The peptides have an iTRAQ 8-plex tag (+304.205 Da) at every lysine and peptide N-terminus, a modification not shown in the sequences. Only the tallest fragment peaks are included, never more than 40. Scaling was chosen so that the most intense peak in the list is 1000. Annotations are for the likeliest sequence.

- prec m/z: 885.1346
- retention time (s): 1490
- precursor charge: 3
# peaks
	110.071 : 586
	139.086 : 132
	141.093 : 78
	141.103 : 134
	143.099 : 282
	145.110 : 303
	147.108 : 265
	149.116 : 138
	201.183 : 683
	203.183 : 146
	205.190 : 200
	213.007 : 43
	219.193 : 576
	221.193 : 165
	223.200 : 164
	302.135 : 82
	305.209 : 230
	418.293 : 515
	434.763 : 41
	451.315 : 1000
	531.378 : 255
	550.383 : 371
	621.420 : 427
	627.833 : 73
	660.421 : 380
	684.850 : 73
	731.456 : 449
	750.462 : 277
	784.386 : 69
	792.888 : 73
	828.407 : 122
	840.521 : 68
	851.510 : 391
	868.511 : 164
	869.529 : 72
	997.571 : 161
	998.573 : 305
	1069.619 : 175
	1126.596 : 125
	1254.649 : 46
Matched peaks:
- y1, 451.32
- immonium H, 110.07
- b1, 418.29
- b4, 731.46
- y3, 621.42
- y5, 851.51
- b3, 660.42
- y2, 550.38
- y6, 998.57
- y4, 750.46
- b2, 531.38
- tag ion, 305.21
- y7, 1069.62
- b5, 868.51
- b7, 1126.60
- b12 2+, 828.41
- internal-TEA, 302.14
- b11 2+, 792.89
- b9 2+, 684.85
- b8 2+, 627.83
- a5, 840.52
- b8, 1254.65
- b5 2+, 434.76
Candidates, best first: {"LLEAHEEQNSEAFTEAVK": 0.99}
Elemental formula: C102[13C]14H185N29[15N]2O39
Precursor mass error: -1.4 ppm
Matched intensity: 63%
Measured neutral mass: 2652.382 Da

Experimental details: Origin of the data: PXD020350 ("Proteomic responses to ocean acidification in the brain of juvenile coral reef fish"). The specimen is from Acanthochromis polyacanthus. The sample: material: whole brain; time: juvenile, 5 weeks old; extract: protein, tryptic peptides, SCX fractionated; mixed channels: control and elevated CO2 (short-term, long-term, inter-generational) for sensitive and tolerant parental phenotypes. Digestion protease: trypsin. Measured on Q Exactive HF.